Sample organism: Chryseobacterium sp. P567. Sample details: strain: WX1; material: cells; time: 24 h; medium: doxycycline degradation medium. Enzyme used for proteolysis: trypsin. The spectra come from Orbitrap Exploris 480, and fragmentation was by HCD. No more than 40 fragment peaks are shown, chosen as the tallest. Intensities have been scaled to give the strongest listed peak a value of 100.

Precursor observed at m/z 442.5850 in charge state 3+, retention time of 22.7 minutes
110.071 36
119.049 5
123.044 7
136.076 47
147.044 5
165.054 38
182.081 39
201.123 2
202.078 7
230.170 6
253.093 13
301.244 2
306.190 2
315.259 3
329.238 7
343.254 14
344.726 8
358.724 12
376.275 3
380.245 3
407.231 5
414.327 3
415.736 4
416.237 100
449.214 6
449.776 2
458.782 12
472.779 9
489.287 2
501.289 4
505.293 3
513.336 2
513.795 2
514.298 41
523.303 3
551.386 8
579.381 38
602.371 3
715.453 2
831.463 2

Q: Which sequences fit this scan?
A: (tmt)-VLHHDITVY (high)

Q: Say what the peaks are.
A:
m/z 416.237: b5^2
m/z 136.076: immonium Y
m/z 514.298: b7-H2O^2
m/z 182.081: y1
m/z 579.381: b3
m/z 110.071: immonium H
m/z 253.093: int HD
m/z 358.724: b4^2
m/z 472.779: b6^2
m/z 551.386: a3
m/z 329.238: b1
m/z 230.170: whole tag
m/z 407.231: b5-H2O^2
m/z 414.327: a2
m/z 523.303: b7^2
m/z 201.123: int TV
m/z 301.244: a1
m/z 831.463: b5